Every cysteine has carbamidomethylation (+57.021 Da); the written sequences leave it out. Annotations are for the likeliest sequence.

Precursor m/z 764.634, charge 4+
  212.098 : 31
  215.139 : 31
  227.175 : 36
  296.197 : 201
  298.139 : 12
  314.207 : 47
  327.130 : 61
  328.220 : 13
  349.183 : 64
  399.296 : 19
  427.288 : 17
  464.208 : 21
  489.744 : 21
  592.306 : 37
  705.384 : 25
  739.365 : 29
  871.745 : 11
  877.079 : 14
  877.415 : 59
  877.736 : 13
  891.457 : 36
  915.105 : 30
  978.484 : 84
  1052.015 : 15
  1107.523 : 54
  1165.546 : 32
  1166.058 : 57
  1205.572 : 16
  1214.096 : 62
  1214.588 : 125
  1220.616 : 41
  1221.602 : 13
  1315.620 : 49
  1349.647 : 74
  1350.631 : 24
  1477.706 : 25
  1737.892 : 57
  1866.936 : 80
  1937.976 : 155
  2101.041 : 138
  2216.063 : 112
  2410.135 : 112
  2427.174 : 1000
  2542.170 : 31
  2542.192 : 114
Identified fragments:
y3 349.183
y4 464.208
y5 592.306
y6 705.384
y8 891.457
y9 978.484
y9++ 489.744
y10 1107.523
y11 1220.616
y12 1349.647
y13++ 739.365
y15 1737.892
y16 1866.936
y17 1937.976
y18 2101.041
y19 2216.063
y20++ 1165.546
y21 2427.174
y21++ 1214.096
y22 2542.192
y23+++ 877.079
b3 314.207
b4 427.288
y21-NH3 2410.135
y21-NH3++ 1205.572
b3-H2O 296.197
a4 399.296
TI internal 215.139
IL internal 227.175
DPN internal 327.130
TIL internal 328.220
y20++ M+1 1166.058
y21++ M+1 1214.588
Hits:
1. VTILSDPNDYAEFLKELESGEIKDSSR (firm)
Mods: none; Molecular formula: C133H211N33O49; Monoisotopic mass: 3054.5033 Da; Explained intensity: 91%; Bond coverage: 20 of 26; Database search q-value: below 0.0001; Precursor neutral mass: 3054.507 Da

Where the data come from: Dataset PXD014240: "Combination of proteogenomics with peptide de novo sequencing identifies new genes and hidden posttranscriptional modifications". The specimen is from Sordaria macrospora. Digestion protease: trypsin.